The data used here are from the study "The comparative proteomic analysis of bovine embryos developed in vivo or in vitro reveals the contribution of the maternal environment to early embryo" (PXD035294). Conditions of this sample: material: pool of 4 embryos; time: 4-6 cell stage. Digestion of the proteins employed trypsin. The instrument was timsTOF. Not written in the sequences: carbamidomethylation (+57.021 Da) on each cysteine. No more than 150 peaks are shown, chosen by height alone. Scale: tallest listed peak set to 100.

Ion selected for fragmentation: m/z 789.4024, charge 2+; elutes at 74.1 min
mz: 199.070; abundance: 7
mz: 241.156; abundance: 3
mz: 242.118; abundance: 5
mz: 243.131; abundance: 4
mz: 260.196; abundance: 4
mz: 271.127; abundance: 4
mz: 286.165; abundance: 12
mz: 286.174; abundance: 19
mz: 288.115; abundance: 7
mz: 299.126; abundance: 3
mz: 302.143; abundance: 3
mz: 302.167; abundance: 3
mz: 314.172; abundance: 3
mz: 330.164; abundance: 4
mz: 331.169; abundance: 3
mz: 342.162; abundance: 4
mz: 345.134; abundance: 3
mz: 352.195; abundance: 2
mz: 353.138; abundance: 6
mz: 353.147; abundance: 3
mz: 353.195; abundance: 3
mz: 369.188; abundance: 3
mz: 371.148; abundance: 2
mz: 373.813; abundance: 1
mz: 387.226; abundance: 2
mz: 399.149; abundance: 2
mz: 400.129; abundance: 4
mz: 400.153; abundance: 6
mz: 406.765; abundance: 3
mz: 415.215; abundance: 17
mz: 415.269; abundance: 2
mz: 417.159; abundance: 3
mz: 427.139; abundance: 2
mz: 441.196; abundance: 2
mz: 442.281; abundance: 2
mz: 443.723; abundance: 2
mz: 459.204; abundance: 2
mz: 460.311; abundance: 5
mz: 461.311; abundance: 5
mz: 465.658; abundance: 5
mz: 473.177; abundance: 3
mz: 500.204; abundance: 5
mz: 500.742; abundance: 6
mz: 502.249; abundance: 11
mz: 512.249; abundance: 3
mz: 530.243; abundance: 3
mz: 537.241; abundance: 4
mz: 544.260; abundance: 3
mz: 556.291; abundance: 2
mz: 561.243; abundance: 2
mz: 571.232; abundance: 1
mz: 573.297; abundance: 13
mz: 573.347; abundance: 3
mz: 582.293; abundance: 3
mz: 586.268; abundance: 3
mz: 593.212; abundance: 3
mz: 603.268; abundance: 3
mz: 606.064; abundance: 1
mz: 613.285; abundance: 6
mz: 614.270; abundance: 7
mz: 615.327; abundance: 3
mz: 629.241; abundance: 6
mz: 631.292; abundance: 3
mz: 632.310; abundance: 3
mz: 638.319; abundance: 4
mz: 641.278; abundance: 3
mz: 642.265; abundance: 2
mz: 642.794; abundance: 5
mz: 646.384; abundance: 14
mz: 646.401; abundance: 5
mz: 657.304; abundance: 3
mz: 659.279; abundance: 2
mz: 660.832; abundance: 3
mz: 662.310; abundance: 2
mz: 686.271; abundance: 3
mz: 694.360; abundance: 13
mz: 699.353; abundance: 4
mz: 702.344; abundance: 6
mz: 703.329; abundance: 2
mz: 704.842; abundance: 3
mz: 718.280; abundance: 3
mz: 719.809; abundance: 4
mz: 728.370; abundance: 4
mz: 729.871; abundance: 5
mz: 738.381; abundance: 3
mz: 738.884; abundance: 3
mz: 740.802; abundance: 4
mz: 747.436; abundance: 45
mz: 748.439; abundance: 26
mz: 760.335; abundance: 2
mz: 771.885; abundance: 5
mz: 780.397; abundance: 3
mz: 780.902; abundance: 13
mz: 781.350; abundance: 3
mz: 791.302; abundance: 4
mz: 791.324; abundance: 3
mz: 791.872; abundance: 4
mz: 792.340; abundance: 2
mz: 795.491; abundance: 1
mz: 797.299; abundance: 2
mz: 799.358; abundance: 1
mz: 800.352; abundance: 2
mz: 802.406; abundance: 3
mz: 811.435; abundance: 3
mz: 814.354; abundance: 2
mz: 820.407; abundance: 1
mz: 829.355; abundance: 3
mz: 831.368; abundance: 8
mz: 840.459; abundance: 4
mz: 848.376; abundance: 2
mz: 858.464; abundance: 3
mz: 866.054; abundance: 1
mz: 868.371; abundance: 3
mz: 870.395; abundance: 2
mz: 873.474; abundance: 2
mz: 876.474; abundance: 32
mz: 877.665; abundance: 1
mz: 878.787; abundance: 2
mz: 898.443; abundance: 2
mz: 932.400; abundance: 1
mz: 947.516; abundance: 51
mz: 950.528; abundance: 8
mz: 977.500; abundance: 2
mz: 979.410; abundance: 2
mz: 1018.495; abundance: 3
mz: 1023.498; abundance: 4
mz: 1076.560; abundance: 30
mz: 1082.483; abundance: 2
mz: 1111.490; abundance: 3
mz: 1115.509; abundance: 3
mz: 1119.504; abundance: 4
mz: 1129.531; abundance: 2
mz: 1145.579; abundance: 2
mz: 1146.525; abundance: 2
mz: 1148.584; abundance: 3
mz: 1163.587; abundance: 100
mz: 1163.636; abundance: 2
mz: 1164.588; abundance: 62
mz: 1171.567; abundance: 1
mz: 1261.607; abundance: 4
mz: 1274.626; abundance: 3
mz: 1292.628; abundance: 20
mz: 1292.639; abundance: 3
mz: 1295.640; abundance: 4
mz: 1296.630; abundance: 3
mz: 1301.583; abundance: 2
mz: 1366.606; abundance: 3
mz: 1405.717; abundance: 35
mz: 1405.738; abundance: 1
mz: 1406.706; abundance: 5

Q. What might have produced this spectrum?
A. TALESEAETWSLLK - 99%

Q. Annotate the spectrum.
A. internal-LE (243.131); y2 (260.196); b3 (286.174); internal-SEA (288.115); internal-ALE (314.172); internal-LES (330.164); b4 (415.215); internal-ESEA (417.159); internal-LESE (459.204); y4 (460.311); b5 (502.249); y10-18^2 (573.297); y10^2 (582.293); b6-18 (613.285); b6 (631.292); y5 (646.384); y12-18^2 (694.360); y13-18^2 (729.871); y13^2 (738.884); y6 (747.436); y6 isotope (748.439); parent-18^2 (780.397); parent-17^2 (780.902); b8 (831.368); y7-18 (858.464); y7 (876.474); y8 (947.516); y9 (1076.560); y10-18 (1145.579); y10 (1163.587); y10 isotope (1164.588); y11-18 (1274.626); y11 (1292.639); y12 (1405.717)